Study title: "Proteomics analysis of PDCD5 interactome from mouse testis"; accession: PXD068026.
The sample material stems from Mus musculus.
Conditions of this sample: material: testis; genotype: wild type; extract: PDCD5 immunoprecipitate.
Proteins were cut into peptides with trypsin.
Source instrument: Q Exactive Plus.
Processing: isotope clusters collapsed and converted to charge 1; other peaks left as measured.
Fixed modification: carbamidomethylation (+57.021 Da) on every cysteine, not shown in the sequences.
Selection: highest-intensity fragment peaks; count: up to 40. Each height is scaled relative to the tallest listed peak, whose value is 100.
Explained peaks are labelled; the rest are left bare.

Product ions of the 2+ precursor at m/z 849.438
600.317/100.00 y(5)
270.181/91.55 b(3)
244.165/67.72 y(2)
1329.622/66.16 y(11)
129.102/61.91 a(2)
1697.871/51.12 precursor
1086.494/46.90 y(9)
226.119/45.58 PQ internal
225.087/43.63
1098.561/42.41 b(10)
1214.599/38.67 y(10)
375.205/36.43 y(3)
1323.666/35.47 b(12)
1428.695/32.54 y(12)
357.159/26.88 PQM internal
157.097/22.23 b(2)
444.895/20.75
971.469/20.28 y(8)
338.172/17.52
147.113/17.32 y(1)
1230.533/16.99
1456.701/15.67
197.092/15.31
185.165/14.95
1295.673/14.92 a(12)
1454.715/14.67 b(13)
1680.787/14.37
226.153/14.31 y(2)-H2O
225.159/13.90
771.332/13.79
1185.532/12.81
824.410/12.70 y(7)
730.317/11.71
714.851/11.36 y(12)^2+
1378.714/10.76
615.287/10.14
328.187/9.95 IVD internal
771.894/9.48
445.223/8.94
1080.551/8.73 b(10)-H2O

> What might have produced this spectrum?
1) GVIVDKDFSHPQMPK (confidence 0.99)

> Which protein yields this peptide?
T-complex protein 1 subunit epsilon (Cct5, P80316), residues 227 to 241.